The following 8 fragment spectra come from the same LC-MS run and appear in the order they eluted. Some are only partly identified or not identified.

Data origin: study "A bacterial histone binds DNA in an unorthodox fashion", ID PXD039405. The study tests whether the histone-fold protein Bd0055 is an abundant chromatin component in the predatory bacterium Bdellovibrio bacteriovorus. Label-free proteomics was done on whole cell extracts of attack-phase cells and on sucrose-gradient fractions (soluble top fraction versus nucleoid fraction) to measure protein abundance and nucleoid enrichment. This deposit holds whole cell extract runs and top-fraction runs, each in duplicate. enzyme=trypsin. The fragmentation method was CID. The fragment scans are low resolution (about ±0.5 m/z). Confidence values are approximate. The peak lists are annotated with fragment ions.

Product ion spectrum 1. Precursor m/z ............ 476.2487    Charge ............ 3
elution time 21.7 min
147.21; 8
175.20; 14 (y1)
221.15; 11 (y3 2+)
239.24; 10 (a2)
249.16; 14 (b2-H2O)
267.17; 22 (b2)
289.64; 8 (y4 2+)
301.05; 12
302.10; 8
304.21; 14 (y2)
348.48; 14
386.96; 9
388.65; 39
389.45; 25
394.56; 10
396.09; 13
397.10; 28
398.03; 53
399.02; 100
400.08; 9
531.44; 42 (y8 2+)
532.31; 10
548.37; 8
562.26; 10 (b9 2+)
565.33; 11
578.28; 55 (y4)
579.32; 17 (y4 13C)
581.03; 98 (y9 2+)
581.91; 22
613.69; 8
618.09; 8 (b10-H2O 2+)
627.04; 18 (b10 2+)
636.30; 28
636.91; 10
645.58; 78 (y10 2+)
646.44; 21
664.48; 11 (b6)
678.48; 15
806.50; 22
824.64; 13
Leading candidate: HEVLNAK[Carbamidomethyl]HHER (medium, 70%)

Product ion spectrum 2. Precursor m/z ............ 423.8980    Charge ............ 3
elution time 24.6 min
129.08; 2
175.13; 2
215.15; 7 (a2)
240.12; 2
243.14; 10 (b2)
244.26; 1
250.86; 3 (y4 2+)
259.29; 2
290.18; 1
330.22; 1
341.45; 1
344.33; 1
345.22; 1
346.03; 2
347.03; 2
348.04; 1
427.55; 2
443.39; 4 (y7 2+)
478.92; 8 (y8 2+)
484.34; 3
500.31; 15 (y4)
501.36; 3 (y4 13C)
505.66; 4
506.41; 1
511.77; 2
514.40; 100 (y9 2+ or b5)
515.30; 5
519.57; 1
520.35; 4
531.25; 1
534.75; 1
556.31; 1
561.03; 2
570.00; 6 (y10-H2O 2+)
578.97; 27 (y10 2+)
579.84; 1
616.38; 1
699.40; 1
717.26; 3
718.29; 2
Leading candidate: IEAAEQQPAK[Carbamidomethyl]K (low, 40%); alternatively IEAAE[Carbamidomethyl]QQPAKK (very low, 25%)

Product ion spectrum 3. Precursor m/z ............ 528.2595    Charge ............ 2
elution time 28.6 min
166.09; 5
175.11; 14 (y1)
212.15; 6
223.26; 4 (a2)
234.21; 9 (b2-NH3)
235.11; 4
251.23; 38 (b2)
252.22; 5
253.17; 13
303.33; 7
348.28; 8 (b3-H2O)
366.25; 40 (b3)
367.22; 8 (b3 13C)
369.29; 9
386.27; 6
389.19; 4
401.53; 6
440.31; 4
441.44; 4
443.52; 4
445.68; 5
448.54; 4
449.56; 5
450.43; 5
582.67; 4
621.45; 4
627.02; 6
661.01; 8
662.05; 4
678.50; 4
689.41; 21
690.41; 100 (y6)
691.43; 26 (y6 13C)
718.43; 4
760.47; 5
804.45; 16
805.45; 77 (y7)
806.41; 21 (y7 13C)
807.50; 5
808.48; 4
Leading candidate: IHDPTTTN[Deamidated]R (low, 45%)

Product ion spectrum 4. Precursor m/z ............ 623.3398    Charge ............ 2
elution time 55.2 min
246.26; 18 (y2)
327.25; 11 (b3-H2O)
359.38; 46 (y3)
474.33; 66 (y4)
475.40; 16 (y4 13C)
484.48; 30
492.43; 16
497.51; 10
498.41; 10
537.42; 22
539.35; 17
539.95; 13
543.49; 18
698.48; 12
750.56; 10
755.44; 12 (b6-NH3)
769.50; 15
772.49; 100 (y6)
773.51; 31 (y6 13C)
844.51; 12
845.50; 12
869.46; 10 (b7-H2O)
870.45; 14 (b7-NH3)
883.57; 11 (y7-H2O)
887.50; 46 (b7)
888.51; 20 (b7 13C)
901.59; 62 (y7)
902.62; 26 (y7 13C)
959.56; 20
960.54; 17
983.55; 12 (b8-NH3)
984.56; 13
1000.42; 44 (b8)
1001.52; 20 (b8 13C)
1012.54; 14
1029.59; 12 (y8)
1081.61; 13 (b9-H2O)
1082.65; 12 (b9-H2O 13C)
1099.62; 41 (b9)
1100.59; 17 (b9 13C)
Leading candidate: DTQEK[Carbamidomethyl]IDIVK (medium, 70%)

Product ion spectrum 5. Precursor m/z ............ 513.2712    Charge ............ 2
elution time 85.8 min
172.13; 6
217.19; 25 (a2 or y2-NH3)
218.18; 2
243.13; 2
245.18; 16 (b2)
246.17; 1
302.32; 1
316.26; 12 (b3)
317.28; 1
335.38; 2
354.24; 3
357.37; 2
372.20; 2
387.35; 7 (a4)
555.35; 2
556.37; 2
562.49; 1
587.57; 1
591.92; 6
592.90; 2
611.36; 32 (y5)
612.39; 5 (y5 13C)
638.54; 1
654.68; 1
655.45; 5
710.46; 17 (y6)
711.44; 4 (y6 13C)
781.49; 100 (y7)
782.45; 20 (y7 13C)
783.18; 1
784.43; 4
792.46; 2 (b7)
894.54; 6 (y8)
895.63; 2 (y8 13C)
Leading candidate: MIAVFETSK (high, 99%)
Protein: Peptidyl-prolyl cis-trans isomerase (B9G79_17425, A0A1Z3NCP2)

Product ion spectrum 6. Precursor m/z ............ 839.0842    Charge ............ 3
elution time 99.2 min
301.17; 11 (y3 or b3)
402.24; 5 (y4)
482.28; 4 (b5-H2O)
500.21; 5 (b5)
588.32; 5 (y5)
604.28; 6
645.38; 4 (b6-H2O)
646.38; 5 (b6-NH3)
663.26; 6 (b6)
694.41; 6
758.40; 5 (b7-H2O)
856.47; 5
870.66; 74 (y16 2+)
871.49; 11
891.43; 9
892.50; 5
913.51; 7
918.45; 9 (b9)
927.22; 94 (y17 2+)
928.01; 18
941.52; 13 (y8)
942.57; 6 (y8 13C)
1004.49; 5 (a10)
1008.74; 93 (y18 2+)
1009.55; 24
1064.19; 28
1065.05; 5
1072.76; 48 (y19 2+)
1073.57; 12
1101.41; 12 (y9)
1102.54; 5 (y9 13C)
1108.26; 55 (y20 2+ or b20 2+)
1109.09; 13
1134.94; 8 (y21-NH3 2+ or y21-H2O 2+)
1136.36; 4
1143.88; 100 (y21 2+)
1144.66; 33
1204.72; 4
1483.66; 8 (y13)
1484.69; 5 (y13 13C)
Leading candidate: TQAAQYIAANPGEVC[Carbamidomethyl]PAK[Carbamidomethyl]WTPGK (medium, 70%)

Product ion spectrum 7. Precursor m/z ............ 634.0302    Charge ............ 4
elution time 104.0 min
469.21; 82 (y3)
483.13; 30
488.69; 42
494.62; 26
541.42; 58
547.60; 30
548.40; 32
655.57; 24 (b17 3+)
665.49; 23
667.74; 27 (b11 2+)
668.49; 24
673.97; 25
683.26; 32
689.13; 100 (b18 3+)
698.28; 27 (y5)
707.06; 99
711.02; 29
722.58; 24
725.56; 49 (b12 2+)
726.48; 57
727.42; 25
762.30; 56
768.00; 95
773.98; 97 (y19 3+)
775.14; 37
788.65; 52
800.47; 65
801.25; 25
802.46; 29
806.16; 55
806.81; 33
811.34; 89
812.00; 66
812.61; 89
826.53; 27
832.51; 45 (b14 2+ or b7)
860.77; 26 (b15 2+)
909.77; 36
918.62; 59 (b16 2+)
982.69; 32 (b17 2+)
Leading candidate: VDGLHYFSDNK[Carboxymethyl]DVDGDQTYMR (low, 60%)

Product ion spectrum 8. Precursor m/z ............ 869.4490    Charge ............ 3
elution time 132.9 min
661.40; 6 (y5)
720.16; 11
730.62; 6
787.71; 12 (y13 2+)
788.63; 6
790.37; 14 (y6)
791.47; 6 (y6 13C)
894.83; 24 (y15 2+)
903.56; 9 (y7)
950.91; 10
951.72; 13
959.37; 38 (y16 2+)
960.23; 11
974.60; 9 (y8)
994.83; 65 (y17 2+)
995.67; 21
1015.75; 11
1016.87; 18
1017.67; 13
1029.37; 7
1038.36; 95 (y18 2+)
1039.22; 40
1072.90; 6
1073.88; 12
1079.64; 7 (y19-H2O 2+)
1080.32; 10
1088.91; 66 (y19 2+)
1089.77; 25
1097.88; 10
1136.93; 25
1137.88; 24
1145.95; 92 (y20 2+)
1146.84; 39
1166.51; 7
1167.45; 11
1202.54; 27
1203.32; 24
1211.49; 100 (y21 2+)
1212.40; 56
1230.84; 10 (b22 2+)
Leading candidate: GQMNTSAETIDVLSK[Carbamidomethyl]AIEQLC[Carbamidomethyl]LK (low, 60%); alternatively GQMNTSAETID[Carbamidomethyl]VLSKAIEQLC[Carbamidomethyl]LK (very low, 5%)